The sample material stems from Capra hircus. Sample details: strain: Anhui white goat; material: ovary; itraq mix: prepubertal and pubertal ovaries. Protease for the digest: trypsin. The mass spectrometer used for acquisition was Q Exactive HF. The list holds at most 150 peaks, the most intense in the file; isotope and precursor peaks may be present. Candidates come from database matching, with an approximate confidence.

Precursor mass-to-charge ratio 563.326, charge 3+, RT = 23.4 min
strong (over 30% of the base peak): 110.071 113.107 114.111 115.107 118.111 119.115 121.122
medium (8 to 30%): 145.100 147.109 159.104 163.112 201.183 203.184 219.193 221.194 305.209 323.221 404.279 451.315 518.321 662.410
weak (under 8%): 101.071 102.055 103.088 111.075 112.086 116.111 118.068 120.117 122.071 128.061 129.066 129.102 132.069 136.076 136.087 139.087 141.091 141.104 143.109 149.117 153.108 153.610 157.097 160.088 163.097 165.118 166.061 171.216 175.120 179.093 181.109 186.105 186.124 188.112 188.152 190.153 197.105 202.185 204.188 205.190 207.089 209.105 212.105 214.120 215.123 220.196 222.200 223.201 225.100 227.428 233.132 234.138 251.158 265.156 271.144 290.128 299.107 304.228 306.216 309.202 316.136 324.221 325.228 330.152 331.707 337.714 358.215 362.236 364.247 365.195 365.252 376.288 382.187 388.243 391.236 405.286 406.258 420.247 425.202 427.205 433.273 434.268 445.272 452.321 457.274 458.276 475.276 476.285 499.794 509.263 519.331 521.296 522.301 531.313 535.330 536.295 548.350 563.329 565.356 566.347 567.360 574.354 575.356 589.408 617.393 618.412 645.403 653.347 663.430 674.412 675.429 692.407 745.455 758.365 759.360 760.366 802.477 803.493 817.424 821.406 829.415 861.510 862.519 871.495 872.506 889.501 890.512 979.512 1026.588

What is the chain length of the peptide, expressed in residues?
Peptide length = 11 residues.

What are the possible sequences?
* (+304.21)-VNVGAGSHPNK(+304.21) (99%)

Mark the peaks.
imm H 110.07, imm H iso1 111.08, tag reporter 113.11, tag reporter 114.11, tag reporter 115.11, tag reporter 116.11, tag reporter 118.11, tag reporter 119.12, tag reporter 120.12, tag reporter 121.12, intact tag 305.21, y3^2 331.71, a1 376.29, b1 404.28, y1 451.32, y1 iso1 452.32, b2 518.32, y8^2 536.30, prec^3 563.33, y2 565.36, b3 617.39, y3 662.41, b4 674.41, b5 745.46, b6 802.48, a7 861.51, a7 iso1 862.52, b7-H2O 871.50, b7 889.50, b7 iso1 890.51

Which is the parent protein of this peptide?
Filamin A (FLNA, A0A452E7C9), residues 761 to 771 (not unique: other genes encoding it, 1).

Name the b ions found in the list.
b1, b2, b3, b4, b5, b6 and b7.

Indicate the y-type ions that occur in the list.
y1, y2, y3 and y8.